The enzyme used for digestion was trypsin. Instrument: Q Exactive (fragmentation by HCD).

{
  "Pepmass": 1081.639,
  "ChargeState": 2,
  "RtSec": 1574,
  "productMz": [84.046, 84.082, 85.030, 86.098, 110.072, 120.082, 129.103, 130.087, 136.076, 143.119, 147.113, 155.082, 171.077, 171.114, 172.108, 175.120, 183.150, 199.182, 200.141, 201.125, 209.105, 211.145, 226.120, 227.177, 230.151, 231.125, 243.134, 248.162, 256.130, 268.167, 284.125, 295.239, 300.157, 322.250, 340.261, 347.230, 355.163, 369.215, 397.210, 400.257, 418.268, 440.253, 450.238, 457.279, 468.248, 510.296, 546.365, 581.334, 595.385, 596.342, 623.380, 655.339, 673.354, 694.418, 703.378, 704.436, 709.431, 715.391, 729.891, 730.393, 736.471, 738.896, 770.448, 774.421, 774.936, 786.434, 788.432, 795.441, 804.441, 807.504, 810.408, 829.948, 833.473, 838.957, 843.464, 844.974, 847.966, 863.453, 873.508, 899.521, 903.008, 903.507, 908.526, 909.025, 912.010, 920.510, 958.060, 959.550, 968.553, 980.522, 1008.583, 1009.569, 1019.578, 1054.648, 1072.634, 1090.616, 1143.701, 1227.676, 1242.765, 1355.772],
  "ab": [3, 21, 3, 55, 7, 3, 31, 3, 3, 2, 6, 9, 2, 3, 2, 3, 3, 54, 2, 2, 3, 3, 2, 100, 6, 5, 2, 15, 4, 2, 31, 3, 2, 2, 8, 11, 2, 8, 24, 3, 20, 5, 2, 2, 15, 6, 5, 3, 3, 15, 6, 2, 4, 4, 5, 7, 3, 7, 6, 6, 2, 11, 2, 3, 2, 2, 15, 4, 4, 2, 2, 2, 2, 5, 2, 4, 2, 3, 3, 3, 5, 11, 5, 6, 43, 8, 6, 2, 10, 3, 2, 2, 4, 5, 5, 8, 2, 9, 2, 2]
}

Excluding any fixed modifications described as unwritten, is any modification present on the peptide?
No.

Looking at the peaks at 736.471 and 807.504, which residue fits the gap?
It works out to 71.033, which fits alanine (A) (residue mass 71.037).

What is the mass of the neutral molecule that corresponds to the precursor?
Using (m/z − 1.00728) × 2, the mass is 2161.263 Da.

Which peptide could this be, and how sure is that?
1. LLLPGELAKHAVSEGTKAVTK | 0.99

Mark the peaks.
ion	m/z
y1	147.113
y2	248.162
y3	347.230
y4	418.268
y5	546.365
y7	704.436
y8	833.473
y9	920.510
y10	1019.578
y10++	510.296
y11	1090.616
y12	1227.676
y13	1355.772
y15++	770.448
y18++	912.010
y19++	968.553
b2	227.177
b3	340.261
b6	623.380
b7	736.471
b8	807.504
b11	1143.701
b12	1242.765
b18++	908.526
b19++	958.060
b20++	1008.583
y1-H2O	129.103
y1-NH3	130.087
y2-H2O	230.151
y4-H2O	400.257
y18-H2O++	903.008
y19-H2O++	959.550
b3-H2O	322.250
b10-H2O	1054.648
b18-H2O++	899.521
a2	199.182
a6	595.385
prec-H2O++	1072.634
internal AV-CO	143.119
internal PG	155.082
internal AV	171.114
internal LP-CO	183.150
internal AK	200.141
internal VT	201.125
internal HA	209.105
internal LP	211.145
internal EL	243.134
internal LPG	268.167
internal PGE	284.125
internal GEL	300.157
internal LPGE	397.210
internal PGELA	468.248
internal PGELAK	596.342
E-H2O immonium	84.046
K-NH3 immonium	84.082
L/I immonium	86.098
H immonium	110.072
b18++ isotope	909.025

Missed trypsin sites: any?
2, C-terminal to K9 and K17.